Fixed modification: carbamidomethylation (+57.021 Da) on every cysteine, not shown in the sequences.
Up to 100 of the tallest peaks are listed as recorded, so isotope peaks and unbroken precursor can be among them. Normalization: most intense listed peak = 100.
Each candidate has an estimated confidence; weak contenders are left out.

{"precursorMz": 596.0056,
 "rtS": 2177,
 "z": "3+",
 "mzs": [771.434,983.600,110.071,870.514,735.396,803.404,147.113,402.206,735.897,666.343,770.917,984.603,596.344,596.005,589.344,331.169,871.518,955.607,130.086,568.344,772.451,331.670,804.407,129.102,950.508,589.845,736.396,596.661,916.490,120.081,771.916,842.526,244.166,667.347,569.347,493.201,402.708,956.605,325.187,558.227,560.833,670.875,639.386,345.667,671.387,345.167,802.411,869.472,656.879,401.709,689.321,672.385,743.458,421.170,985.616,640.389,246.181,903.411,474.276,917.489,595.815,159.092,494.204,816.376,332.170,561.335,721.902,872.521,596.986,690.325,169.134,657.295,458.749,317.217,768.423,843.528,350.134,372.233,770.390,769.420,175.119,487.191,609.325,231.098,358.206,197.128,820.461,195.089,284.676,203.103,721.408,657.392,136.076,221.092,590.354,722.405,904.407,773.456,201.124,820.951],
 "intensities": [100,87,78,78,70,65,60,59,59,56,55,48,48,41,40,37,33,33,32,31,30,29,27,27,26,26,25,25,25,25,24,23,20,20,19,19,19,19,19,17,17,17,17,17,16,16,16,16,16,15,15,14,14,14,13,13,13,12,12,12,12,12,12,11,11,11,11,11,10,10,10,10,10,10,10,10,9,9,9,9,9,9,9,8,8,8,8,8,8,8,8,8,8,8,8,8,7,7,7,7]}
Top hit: FGLRPTVVLHGYEAVK
Probability correct: 99%
Molecular formula: C84H132N22O21; Calculated monoisotopic mass: 1784.9937 Da; Precursor mass error: +0.7 ppm; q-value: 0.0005; Specificity: one end was not made by the enzyme; Stretches of unproven order: F1-R4, P5-V8
Marked peaks: Imm-H (110.071), Imm-F (120.081), y1-H2O (129.102), y1-NH3 (130.086), Imm-Y (136.076), y1 (147.113), internal HG (195.089), internal TV (201.124), internal GY (221.092), y2 (246.181), y3 (317.217), internal GYE (350.134), y7++ (402.206), y7++ M+1 (402.708), internal GYEA (421.170), y8++ (458.749), b4 (474.276), internal HGYE (487.191), b10++ (560.833), b10++ M+1 (561.335), b11++ (589.344), b11++ M+1 (589.845), precursor+++ (596.005), precursor+++ M+1 (596.344), y5 (609.325), y6 (666.343), y6 M+1 (667.347), b12++ (670.875), b13++ (735.396), b13++ M+1 (735.897), b13++ M+2 (736.396), b14++ (770.917), y7 (803.404), y7 M+1 (804.407), b15++ (820.461), a8 (842.526), a8 M+1 (843.528), b8 (870.514), b8 M+1 (871.518), b8 M+2 (872.521), y8 (916.490), y8 M+1 (917.489), a9 (955.607), a9 M+1 (956.605), b9 (983.600), b9 M+1 (984.603)

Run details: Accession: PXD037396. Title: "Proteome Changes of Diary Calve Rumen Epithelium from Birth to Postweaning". organism=Bos taurus. Experimental condition: strain: Holstein; material: rumen epithelium. Digestion of the proteins employed trypsin. Peptides were fragmented with HCD and the spectra were recorded on Q Exactive HF.